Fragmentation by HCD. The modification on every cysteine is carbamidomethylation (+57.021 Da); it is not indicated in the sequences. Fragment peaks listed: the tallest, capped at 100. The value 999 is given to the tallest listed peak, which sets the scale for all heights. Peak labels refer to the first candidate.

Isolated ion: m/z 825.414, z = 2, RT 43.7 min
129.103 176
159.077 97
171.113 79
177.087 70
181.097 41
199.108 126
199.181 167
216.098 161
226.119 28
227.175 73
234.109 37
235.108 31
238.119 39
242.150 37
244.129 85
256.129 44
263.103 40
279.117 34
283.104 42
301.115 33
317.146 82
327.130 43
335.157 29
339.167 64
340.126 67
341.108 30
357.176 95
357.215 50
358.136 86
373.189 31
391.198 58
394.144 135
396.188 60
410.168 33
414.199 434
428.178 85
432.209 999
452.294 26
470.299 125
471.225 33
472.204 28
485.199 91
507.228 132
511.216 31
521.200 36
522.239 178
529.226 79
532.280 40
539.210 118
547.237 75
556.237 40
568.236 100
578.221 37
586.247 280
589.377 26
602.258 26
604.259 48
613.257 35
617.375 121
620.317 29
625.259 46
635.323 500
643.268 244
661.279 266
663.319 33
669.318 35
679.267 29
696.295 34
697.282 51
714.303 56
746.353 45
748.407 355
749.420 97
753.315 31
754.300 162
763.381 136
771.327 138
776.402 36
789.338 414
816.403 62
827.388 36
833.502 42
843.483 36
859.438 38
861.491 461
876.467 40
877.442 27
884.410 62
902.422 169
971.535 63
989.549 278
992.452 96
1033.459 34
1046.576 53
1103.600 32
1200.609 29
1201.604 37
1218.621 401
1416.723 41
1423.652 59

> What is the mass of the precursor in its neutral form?
With 1.00728 as the proton mass, (m/z − 1.00728) × 2 = 1648.813 Da.

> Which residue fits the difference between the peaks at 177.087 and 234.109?
Difference 57.022, in line with glycine (G) (residue mass 57.021).

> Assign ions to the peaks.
{"177.087": "y2", "234.109": "y3", "335.157": "y4", "432.209": "y5", "547.237": "y6", "604.259": "y7", "661.279": "y8", "789.338": "y9", "902.422": "y10", "1033.459": "y11", "1423.652": "y14", "227.175": "b2", "470.299": "b4", "748.407": "b6", "861.491": "b7", "989.549": "b8", "1046.576": "b9", "1103.600": "b10", "1218.621": "b11", "1416.723": "b13", "159.077": "y2-H2O", "216.098": "y3-H2O", "317.146": "y4-H2O", "414.199": "y5-H2O", "529.226": "y6-H2O", "586.247": "y7-H2O", "643.268": "y8-H2O", "771.327": "y9-H2O", "884.410": "y10-H2O", "843.483": "b7-H2O", "971.535": "b8-H2O", "1200.609": "b11-H2O", "1201.604": "b11-NH3", "199.181": "a2", "833.502": "a7", "816.403": "prec-H2O 2+", "171.113": "int(PT-CO)", "181.097": "int(PT-H2O)", "199.108": "int(PT)", "235.108": "int(DF-CO)", "238.119": "int(PTG-H2O)", "242.150": "int(IQ)", "244.129": "int(KD)", "256.129": "int(PTG)", "263.103": "int(DF)", "279.117": "int(FM)", "327.130": "int(GGDP)", "357.176": "int(PTGT)", "357.215": "int(IKD)", "358.136": "int(QGGD)", "373.189": "int(MIQ)", "391.198": "int(KDF)", "394.144": "int(DFM)", "507.228": "int(DFMI)", "522.239": "int(KDFM)"}

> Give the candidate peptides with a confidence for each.
IIKDFMIQGGDPTGTG
Reliability: very strong
Other contenders: nothing close

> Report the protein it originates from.
Peptidyl-prolyl cis-trans isomerase-like 1 (PPIL1, Q9Y3C6), residues 56 to 71.

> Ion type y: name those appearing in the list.
y2, y3, y4, y5, y6, y7, y8, y9, y10, y11 and y14.

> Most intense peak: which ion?
mz=432.209; ion=y5; description=the last 5 residues (PTGTG), charge 1+

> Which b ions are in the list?
b2, b4, b6, b7, b8, b9, b10, b11 and b13.